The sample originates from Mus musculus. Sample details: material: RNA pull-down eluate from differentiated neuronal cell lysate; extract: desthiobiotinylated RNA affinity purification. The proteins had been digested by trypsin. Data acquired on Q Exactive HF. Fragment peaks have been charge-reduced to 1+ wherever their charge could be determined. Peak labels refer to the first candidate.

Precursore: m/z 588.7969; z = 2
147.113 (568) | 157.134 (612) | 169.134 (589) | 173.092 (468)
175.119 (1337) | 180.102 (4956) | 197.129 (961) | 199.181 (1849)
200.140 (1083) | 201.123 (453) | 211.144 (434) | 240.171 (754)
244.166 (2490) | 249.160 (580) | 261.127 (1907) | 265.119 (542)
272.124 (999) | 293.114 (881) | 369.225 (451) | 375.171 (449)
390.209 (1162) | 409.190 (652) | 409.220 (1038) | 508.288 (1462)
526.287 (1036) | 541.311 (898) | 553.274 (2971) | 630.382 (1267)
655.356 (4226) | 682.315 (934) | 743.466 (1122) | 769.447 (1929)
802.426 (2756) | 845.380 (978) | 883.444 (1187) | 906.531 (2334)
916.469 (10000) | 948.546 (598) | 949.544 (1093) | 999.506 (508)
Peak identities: 175.119 [y1 +R], 409.220 [y3 +FS], 508.288 [y4 +V], 655.356 [y5 +F], 802.426 [y6 +F], 916.469 [y7 +N], 261.127 [b2 +LM[Oxidation]], 375.171 [b3 +N], 999.506 [y8-CH4SO], 197.129 [b2-CH4SO], 409.190 [int. NFF]
Proposed peptides:
* LM[Oxidation]NFFVFSR (99%)
Molecular formula: C56H81N13O13S
Calculated monoisotopic mass: 1175.5798 Da
Precursor mass error: -0.4 ppm
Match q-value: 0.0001
Order not fixed by the main ion series: L1-M2, F7-S8